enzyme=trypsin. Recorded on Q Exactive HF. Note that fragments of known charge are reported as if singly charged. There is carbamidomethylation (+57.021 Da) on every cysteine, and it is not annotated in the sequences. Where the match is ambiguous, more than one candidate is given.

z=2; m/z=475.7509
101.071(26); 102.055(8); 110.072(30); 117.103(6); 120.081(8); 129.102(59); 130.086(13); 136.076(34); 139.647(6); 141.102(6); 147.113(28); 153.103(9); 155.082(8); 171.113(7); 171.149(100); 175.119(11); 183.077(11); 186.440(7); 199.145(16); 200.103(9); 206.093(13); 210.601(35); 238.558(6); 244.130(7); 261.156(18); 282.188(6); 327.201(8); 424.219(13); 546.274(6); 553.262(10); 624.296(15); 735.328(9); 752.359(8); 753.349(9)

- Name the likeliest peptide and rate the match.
  VVQAEYNK
Match confidence: 0.99

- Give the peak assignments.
    101.071 Imm-Q
  102.055 Imm-E
  129.102 y1-H2O
  130.086 y1-NH3
  136.076 Imm-Y
  147.113 y1
  171.149 a2
  199.145 b2
  200.103 int(QA)
  244.130 y2-NH3
  261.156 y2
  327.201 b3
  424.219 y3
  553.262 y4
  624.296 y5
  735.328 y6-NH3
  752.359 y6

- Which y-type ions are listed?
  y1, y2, y3, y4, y5 and y6.